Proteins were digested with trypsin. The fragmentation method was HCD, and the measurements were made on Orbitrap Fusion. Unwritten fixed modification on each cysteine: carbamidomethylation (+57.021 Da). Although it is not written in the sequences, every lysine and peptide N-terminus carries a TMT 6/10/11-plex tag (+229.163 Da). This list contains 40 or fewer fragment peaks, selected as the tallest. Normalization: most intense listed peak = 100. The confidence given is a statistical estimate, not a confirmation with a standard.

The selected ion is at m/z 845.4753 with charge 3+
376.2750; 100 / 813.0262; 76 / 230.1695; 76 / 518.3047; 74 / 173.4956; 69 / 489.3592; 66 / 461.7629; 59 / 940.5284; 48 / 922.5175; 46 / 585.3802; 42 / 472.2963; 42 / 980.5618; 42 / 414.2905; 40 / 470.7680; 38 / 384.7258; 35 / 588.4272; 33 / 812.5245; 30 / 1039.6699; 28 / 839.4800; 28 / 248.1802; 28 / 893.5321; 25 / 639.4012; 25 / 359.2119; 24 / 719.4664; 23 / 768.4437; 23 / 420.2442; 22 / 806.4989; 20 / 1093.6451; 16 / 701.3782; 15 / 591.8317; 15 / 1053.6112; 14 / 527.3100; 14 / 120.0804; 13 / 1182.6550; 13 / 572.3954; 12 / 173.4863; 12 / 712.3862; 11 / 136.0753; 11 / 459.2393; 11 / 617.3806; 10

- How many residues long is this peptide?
  Number of residues: 20.

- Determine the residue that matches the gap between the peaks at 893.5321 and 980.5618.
  The match is serine (S): gap 87.0297, residue mass 87.0320.

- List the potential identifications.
  ALPQEATIESTAISSSMVIK, probability 0.99

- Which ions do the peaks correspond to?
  {"cleaved tag": 230.1695, "y1": 376.2750, "b2": 414.2905, "y2": 489.3592, "y3": 588.4272, "b4": 639.4012, "y4": 719.4664, "b5": 768.4437, "y5": 806.4989, "b6": 839.4800, "y6": 893.5321, "b7-H2O": 922.5175, "b7": 940.5284, "y7": 980.5618, "b8": 1053.6112, "y8": 1093.6451, "b9": 1182.6550}

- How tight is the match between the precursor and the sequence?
  Since the calculated m/z is 845.4766, the error works out to -1.5 ppm.

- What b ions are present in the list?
  b2, b4, b5, b6, b7, b8 and b9.